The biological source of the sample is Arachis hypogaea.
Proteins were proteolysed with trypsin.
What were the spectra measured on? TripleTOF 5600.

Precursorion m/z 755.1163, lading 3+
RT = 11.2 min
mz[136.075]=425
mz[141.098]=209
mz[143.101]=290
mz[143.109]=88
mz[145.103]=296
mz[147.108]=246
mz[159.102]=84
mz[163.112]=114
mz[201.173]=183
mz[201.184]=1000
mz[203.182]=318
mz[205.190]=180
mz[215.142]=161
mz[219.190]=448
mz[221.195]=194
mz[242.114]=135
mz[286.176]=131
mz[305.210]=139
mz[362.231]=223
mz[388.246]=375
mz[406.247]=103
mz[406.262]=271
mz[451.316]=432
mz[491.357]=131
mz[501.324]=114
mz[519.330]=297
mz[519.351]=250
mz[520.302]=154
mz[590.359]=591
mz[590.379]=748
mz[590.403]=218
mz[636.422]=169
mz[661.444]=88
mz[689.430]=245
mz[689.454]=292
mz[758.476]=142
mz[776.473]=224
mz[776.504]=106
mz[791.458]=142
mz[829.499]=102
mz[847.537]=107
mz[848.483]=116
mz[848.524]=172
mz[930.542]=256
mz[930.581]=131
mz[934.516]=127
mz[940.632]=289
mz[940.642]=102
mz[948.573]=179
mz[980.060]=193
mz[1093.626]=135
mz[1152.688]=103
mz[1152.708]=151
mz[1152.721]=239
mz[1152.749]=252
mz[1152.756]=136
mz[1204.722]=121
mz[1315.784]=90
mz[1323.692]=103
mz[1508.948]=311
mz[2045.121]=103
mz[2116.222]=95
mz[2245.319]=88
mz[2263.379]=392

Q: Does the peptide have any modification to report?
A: Yes. Present: an iTRAQ 8-plex tag on the N-terminus, an iTRAQ 8-plex tag on K12 and an iTRAQ 8-plex tag on K13.

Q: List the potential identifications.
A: [iTRAQ8plex]-TLAVSATYPDGK[iTRAQ8plex]K[iTRAQ8plex]
Confidence: confident

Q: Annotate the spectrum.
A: y1 451.316, y3 940.642, y5 1152.721, y6 1315.784, b1 406.262, b2 519.351, b3 590.379, b4 689.454, b5 776.473, b7 948.573, b10 1323.692, y4-H2O++ 519.330, b2-H2O 501.324, b5-H2O 758.476, b6-H2O 829.499, b7-H2O 930.542, b8-H2O 1093.626, a2 491.357, imm(Y) 136.075